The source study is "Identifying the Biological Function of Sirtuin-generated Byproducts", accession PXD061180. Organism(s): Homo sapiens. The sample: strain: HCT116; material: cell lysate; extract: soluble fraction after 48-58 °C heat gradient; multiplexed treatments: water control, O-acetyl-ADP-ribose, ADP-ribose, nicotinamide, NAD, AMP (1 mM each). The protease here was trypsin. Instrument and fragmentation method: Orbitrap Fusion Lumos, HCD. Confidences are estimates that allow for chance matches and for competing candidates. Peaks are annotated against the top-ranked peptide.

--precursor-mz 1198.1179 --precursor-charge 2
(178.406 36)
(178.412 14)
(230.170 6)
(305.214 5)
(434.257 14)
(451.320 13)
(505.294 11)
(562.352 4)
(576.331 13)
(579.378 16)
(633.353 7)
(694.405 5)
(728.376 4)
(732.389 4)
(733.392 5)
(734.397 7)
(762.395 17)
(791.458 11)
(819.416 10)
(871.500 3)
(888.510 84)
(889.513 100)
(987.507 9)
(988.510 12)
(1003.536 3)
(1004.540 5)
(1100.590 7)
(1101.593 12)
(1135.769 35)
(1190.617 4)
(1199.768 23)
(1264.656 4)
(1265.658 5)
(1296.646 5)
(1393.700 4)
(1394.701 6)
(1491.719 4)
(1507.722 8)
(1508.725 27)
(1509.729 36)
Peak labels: 305.214 = cleaved tag | 434.257 = b1+ | 451.320 = y1+ | 505.294 = b2+ | 562.352 = y2-NH3+ | 576.331 = b3+ | 579.378 = y2+ | 633.353 = b4+ | 694.405 = y3+ | 734.397 = a5+ | 762.395 = b5+ | 791.458 = y4+ | 819.416 = b6+ | 888.510 = y5+ | 987.507 = b8+ | 1003.536 = y6+ | 1100.590 = b9+ | 1507.722 = b12+
Match: (tmtpro)-EAAGEGPALYEDPPDQK(tmtpro) 99%
Molecular formula: C93[13C]14H165N21[15N]4O36
Calculated monoisotopic mass: 2394.2200 Da
Mass error: +0.5 ppm
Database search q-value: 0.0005
Species: Homo sapiens
Precursor neutral mass: 2394.221 Da